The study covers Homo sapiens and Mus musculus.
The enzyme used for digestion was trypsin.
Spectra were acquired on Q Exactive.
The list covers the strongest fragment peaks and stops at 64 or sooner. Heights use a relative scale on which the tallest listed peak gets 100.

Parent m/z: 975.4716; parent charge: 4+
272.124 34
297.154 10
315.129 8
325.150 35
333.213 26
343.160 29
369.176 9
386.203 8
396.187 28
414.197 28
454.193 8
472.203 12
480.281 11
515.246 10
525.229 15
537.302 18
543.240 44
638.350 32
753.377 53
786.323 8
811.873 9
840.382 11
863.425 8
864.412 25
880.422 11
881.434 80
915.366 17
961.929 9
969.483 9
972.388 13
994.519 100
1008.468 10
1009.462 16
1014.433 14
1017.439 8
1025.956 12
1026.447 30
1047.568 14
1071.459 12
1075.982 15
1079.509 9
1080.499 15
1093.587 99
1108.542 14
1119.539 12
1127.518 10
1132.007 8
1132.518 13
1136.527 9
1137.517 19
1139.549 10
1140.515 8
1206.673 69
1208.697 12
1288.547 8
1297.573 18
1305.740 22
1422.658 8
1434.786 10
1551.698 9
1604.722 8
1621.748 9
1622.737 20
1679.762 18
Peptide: EAAAAEPPREN[Deamidated]GLDEAGPGDETTGQEVIVIQDTGFSVK
Posterior probability: 0.85
Modifications: deamidation on N11 | Chemical formula: C165H260N44O65 | Calculated monoisotopic mass: 3897.8392 Da | Precursor mass error: +4.6 ppm | Matched intensity: 72% | Species: Homo sapiens | Observed mass: 3897.857 Da
Marked peaks: b3 at 272.12, GQE internal at 315.13, b4-H2O at 325.15, y3 at 333.21, b4 at 343.16, AAEP internal at 369.18, a5 at 386.20, b5-H2O at 396.19, b5 at 414.20, y4 at 480.28, a6 at 515.25, b6-H2O at 525.23, y5 at 537.30, b6 at 543.24, y6 at 638.35, y7 at 753.38, b16++ at 811.87, b17++ at 840.38, y8-H2O at 863.43, y8-NH3 at 864.41, y8 at 881.43, y9 at 994.52, y10 at 1093.59, y32+++ at 1119.54, b11 at 1137.52, y11 at 1206.67, b26-H2O++ at 1288.55, y12 at 1305.74, b14 at 1422.66, y13 at 1434.79, b15 at 1551.70, b16-H2O at 1604.72, b16 at 1622.74, b17 at 1679.76